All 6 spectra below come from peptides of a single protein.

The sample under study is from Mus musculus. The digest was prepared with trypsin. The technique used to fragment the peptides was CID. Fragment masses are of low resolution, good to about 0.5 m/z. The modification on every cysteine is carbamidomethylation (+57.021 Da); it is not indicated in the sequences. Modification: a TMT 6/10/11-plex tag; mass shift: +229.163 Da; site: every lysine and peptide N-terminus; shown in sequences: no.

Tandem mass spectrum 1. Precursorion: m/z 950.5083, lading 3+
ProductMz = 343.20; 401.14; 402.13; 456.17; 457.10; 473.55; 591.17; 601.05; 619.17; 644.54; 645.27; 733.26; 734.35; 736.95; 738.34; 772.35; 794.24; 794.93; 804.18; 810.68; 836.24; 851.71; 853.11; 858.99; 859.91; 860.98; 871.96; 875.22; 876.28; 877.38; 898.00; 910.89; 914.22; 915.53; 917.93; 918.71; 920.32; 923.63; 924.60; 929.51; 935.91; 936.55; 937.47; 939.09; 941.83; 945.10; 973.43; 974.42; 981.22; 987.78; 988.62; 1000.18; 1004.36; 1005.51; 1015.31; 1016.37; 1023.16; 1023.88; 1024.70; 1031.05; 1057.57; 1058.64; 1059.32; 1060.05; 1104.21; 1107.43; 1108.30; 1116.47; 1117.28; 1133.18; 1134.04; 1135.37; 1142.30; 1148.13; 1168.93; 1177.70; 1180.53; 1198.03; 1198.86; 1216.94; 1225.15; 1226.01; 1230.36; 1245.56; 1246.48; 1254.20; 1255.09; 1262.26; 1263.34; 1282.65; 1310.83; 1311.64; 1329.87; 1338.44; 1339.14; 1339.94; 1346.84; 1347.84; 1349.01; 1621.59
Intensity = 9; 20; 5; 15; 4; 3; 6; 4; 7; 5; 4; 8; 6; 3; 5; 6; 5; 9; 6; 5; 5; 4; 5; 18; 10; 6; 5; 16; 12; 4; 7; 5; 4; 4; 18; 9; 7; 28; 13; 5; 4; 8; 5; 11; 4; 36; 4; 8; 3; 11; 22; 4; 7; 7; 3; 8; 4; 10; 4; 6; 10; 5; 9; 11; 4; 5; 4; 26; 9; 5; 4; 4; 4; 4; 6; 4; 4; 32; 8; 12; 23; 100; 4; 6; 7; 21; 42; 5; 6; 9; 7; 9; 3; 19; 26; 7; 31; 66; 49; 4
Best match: ILYNGPEITKEEEACQDLLR
Reliability: very strong
What each peak is: b1 at 343.20, y3 at 401.14, y3 M+1 at 402.13, b2 at 456.17, b2 M+1 at 457.10, b3 at 619.17, b4 at 733.26, b5-H2O at 772.35, b10^2 at 794.93, y6 at 804.18, b11^2 at 858.99, y7 at 875.22, y13^2 at 917.93, b12^2 at 923.63, b13^2 at 987.78, y8 at 1004.36, b7 at 1016.37, b14^2 at 1023.88, y16^2 at 1059.32, y17^2 or y9-NH3 at 1116.47, y18^2 at 1198.03, b17^2 at 1225.15, y19^2 at 1254.20, b19^2 at 1338.44

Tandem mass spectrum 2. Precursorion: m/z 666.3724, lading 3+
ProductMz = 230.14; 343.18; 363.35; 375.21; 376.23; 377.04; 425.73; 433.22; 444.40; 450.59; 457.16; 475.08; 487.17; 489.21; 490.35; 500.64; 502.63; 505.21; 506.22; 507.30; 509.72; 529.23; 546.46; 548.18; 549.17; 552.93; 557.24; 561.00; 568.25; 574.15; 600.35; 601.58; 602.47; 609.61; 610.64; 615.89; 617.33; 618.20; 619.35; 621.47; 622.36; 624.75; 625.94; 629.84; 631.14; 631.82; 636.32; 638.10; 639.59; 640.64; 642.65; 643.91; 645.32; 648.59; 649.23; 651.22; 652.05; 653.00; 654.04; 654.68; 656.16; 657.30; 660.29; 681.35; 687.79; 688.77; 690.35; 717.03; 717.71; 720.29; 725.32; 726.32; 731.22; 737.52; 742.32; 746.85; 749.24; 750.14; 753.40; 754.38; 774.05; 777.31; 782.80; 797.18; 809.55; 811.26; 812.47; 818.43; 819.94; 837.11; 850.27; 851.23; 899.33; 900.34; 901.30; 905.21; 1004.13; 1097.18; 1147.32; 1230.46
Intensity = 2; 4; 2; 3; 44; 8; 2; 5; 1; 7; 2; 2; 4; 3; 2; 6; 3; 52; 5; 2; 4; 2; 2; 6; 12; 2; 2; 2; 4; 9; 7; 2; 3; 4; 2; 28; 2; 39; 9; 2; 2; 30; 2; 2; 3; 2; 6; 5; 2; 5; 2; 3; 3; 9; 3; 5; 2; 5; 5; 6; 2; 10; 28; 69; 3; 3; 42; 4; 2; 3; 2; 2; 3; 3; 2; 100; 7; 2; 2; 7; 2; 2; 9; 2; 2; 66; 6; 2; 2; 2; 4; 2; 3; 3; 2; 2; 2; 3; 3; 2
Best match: LPQYSSLETMLEK
Reliability: very strong
What each peak is: b1 at 343.18, y1 at 376.23, y1 M+1 at 377.04, y2-H2O at 487.17, y2 at 505.21, y2 M+1 at 506.22, b7^2 at 509.72, b3 at 568.25, b8^2 at 574.15, y3-H2O at 600.35, b9-H2O^2 at 615.89, y3 at 618.20, y3 M+1 at 619.35, b9^2 or y9-H2O^2 at 624.75, precursor-H2O^3 at 660.29, b10-H2O^2 at 681.35, b10^2 at 690.35, b11^2 at 746.85, y4 at 749.24, y4 M+1 at 750.14, b12^2 at 811.26, b5 at 818.43, y5 at 850.27, y5 M+1 at 851.23

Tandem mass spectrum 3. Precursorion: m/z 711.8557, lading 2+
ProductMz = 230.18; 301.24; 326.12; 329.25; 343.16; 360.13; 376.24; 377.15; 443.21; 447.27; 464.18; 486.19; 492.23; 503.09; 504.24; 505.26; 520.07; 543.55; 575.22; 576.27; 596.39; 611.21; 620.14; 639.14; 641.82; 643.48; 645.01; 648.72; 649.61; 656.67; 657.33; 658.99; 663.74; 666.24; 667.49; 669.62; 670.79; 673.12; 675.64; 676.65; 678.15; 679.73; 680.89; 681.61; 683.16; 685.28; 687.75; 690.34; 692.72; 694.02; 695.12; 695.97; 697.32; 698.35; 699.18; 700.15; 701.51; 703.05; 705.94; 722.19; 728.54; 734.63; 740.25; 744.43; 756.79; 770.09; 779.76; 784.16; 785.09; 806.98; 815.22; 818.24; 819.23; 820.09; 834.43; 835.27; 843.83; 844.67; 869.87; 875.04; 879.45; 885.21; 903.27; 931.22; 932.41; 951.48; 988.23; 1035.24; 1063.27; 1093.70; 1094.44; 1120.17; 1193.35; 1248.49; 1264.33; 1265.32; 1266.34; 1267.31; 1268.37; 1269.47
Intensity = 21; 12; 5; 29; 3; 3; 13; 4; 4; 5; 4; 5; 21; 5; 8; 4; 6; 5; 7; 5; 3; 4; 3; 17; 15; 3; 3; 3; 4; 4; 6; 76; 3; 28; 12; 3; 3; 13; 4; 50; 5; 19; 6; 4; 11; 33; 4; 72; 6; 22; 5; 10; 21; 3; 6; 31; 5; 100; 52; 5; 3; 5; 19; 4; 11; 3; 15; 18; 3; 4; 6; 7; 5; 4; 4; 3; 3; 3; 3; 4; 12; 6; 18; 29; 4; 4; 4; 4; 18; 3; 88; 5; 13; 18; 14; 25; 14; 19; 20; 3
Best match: VYFTYCGQR
Reliability: very strong
What each peak is: a1 at 301.24, b1 at 329.25, y3 at 360.13, a2 at 464.18, b2 at 492.23, y4-NH3 at 503.09, y4 at 520.07, a3 at 611.21, b3 at 639.14, y5 at 683.16, precursor-H2O^2 at 703.05, b4-H2O at 722.19, b4 at 740.25, y6 at 784.16, y6 M+1 at 785.09, b5 at 903.27, y7 at 931.22, y7 M+1 at 932.41, b6 at 1063.27, y8 at 1094.44, b8 at 1248.49

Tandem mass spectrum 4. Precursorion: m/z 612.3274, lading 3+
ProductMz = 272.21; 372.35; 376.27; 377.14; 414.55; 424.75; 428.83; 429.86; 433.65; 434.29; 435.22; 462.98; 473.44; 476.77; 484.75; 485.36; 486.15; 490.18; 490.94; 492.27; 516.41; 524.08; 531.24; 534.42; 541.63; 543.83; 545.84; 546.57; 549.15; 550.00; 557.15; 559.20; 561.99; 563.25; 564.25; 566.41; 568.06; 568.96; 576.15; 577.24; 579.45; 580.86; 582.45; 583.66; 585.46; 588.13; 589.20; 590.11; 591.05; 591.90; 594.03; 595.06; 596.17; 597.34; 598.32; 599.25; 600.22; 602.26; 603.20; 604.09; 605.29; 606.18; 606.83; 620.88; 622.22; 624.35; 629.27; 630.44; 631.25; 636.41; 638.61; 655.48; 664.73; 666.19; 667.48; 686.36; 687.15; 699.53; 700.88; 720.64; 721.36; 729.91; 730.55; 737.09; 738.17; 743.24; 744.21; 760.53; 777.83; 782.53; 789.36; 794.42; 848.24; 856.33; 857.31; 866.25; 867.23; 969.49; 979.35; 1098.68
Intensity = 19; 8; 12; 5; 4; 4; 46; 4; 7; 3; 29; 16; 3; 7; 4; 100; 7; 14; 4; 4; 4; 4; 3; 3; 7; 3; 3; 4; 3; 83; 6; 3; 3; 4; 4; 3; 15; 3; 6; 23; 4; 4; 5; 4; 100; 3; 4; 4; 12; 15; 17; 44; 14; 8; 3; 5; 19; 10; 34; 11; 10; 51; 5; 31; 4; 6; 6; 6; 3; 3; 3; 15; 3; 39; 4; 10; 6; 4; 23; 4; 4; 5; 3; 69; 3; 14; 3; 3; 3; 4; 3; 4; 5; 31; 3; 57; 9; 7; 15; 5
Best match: TGQLNLIEAACYPR
Reliability: very strong
What each peak is: y2 at 272.21, b6^2 at 428.83, y3 at 435.22, b7^2 at 485.36, y8^2 at 490.18, b8^2 at 550.00, b9^2 at 585.46, y4 at 595.06, y4 M+1 at 596.17, precursor-H2O^3 at 606.18, b10^2 at 620.88, b4 at 629.27, y5 at 666.19, b11^2 at 700.88, y6 at 737.09, y6 M+1 at 738.17, b5 at 743.24, b5 M+1 at 744.21, b6 at 856.33, b6 M+1 at 857.31, y7 at 866.25, y7 M+1 at 867.23, b7 at 969.49, y8 at 979.35

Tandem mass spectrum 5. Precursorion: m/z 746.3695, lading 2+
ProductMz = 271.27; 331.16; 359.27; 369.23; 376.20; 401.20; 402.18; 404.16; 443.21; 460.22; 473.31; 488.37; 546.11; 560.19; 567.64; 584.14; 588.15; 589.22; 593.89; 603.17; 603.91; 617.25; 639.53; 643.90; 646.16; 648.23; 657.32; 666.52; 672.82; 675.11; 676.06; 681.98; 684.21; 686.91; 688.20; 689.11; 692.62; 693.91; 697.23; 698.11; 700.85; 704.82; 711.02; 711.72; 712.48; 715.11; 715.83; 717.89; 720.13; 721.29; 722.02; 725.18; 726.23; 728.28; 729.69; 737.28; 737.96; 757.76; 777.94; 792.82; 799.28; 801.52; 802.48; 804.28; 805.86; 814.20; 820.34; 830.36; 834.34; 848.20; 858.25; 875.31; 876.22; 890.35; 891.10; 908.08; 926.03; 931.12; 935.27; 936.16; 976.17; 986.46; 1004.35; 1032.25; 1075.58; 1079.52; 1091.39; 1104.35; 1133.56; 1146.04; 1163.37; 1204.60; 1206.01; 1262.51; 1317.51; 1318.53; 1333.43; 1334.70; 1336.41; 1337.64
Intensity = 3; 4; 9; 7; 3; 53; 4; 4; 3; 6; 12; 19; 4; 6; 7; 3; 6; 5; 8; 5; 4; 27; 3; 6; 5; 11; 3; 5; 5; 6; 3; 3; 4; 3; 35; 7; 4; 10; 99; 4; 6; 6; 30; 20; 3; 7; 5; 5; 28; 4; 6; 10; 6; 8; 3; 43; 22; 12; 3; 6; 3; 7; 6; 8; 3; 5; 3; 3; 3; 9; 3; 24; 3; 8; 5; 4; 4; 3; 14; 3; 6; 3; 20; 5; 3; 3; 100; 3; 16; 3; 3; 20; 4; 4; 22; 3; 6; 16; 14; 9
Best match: EEEACQDLLR
Reliability: very strong
What each peak is: a1 at 331.16, b1 at 359.27, y3 at 401.20, y3 M+1 at 402.18, a2 at 460.22, b2 at 488.37, b3 at 617.25, b4 at 688.20, b4 M+1 at 689.11, precursor-H2O^2 at 737.28, y6 at 804.28, b5-H2O at 830.36, b5 at 848.20, y7 at 875.31, y7 M+1 at 876.22, y8-H2O at 986.46, y8 at 1004.35, b7 at 1091.39, y9 at 1133.56, b8 at 1204.60, b9 at 1317.51, b9 M+1 at 1318.53

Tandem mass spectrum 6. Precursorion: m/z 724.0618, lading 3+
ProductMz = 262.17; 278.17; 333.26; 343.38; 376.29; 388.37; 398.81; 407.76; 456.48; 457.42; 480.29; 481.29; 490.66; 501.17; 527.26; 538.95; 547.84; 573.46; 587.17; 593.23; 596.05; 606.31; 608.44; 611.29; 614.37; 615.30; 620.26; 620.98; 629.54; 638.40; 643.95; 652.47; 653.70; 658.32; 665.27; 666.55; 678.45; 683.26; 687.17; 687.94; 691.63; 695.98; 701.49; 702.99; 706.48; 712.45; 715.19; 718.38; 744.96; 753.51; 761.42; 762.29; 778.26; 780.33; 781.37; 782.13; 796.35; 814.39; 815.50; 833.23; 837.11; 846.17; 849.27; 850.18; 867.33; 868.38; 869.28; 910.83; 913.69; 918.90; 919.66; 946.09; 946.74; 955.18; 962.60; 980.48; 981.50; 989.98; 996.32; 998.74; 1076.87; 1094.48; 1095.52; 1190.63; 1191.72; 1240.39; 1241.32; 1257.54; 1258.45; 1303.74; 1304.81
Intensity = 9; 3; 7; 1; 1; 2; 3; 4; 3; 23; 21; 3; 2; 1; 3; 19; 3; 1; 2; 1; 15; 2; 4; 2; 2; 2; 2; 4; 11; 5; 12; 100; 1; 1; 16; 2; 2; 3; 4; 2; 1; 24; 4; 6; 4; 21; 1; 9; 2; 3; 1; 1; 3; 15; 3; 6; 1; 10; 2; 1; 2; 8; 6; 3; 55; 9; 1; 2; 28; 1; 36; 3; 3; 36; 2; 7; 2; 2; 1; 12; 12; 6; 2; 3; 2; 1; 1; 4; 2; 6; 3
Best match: ILASSLVYNISDGQFASR
Reliability: very strong
What each peak is: y2 at 262.17, b2 at 456.48, b7^2 at 457.42, y4 at 480.29, y4 M+1 at 481.29, b3 at 527.26, y10-H2O^2 or b8^2 at 538.95, y10^2 at 547.84, b9^2 at 596.05, y5 at 608.44, y11^2 at 629.54, b10^2 at 652.47, y6 at 665.27, b11^2 at 695.98, b5 at 701.49, precursor-H2O^3 at 718.38, b12^2 at 753.51, y7 at 780.33, y7 M+1 at 781.37, b13^2 at 782.13, b6 at 814.39, b6 M+1 at 815.50, b14^2 at 846.17, y8 at 867.33, y8 M+1 at 868.38, b7 at 913.69, b15^2 at 919.66, b16-H2O^2 at 946.09, b16^2 at 955.18, y9 at 980.48, y9 M+1 at 981.50, b17^2 at 998.74, b8 at 1076.87, y10 at 1094.48, y10 M+1 at 1095.52, b9 at 1190.63, b9 M+1 at 1191.72, y11 at 1257.54, y11 M+1 at 1258.45, b10 at 1303.74, b10 M+1 at 1304.81

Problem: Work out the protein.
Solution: HECT domain E3 ubiquitin protein ligase 4 (Hectd4, E9Q2E4).